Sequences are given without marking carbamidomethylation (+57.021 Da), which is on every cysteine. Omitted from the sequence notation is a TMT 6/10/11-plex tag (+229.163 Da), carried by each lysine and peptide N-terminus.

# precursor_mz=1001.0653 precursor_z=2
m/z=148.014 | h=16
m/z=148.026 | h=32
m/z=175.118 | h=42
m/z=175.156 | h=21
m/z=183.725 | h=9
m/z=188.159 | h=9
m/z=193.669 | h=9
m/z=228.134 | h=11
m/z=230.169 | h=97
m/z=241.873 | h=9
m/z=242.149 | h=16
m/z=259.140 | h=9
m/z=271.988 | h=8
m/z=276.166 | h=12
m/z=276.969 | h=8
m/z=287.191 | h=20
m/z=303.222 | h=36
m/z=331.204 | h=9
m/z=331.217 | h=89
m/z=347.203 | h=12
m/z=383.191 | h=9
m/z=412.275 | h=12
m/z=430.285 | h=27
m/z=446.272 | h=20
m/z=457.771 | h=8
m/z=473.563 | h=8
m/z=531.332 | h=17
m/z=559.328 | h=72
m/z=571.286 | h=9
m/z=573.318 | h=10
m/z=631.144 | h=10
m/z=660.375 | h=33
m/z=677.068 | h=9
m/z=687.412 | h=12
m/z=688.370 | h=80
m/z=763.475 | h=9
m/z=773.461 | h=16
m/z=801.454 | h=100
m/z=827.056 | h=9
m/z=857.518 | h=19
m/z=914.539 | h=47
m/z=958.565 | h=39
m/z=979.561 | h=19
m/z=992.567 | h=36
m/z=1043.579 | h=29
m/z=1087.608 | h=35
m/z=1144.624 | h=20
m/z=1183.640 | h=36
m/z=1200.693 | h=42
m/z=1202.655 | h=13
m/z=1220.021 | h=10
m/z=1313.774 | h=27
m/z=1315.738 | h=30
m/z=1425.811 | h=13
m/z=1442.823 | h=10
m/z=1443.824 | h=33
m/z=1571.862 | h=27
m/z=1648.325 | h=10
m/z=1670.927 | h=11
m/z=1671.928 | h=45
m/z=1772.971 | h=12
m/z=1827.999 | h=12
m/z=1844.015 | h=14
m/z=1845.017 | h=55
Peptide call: TVEELLETGLIQVATR - 90%
Modified residues: only the fixed ones
Formula: C85[13C]4H154N21[15N]O29
Monoisotopic mass: 2000.1357 Da
Error: -9.8 ppm
Backbone bonds with an ion: 13 of 15
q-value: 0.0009
Protein match: Kinectin (Ktn1, Q61595)
Residues: 749-764
Species: Mus musculus
Residues whose order the peaks leave open: G9-L10, I11-Q12
Assignments: y(1) at 175.12, y(2) at 276.17, y(3) at 347.20, y(4) at 446.27, y(6) at 687.41, y(8) at 857.52, y(9) at 958.57, y(10) at 1087.61, y(11) at 1200.69, y(12) at 1313.77, y(13) at 1442.82, y(14) at 1571.86, y(15) at 1670.93, b(1) at 331.22, b(2) at 430.29, b(3) at 559.33, b(4) at 688.37, b(5) at 801.45, b(6) at 914.54, b(7) at 1043.58, b(8) at 1144.62, y(2)-NH3 at 259.14, b(2)-H2O at 412.28, b(9)-H2O at 1183.64, a(1) at 303.22, a(3) at 531.33, a(4) at 660.38, a(5) at 773.46, parent-NH3^2+ at 992.57, QV internal at 228.13, IQ internal at 242.15, whole tag at 230.17

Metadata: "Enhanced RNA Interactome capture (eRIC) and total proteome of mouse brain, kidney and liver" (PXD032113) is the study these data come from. Sample origin: Mus musculus. Experimental condition: strain: C57BL/6J; genotype: wild type. The protease used was trypsin. Source instrument: Orbitrap Fusion Lumos.